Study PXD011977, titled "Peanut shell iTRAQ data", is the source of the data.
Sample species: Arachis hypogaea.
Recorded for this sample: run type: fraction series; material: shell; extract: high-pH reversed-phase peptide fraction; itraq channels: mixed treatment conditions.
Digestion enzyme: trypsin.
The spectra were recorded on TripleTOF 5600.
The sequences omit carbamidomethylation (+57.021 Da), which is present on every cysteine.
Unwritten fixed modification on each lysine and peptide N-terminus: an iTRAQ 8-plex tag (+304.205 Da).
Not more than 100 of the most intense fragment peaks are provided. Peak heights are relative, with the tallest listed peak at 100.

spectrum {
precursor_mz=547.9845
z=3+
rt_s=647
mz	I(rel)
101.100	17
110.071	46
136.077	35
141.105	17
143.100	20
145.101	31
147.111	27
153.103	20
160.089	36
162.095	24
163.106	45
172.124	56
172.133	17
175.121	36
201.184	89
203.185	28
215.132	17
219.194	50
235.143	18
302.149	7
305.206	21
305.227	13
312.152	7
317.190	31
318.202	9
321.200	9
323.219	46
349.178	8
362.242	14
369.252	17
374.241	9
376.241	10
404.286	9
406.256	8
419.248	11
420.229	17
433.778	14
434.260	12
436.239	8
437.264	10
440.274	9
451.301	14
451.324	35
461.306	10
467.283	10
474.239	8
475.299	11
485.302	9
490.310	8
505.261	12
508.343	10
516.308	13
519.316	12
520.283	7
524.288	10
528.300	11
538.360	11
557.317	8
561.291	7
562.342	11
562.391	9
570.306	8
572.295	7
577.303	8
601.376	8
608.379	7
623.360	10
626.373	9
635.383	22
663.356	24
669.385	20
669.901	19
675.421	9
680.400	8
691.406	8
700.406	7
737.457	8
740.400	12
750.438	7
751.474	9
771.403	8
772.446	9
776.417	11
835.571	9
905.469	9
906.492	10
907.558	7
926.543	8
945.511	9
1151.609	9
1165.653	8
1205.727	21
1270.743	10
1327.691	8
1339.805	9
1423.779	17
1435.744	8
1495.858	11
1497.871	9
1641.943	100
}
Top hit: KELPEYVR
Posterior probability: 0.90
Formula: C61[13C]14H124N18[15N]2O20 | Calculated monoisotopic mass: 1640.9711 Da | Intensity explained: 13% | Backbone bonds with an ion: 5 of 7 | Precursor neutral mass: 1640.932 Da | Residues the ladder does not order: P4-E5, Y6-V7
Marked peaks:
- imm. Y, 136.077
- y1+, 175.121
- whole tag, 305.206
- b1++, 369.252
- y3-NH3+, 420.229
- b2++, 433.778
- y3+, 437.264
- b3++, 490.310
- y5+, 663.356
- y6+, 776.417
- y7+, 905.469
- b5+, 1205.727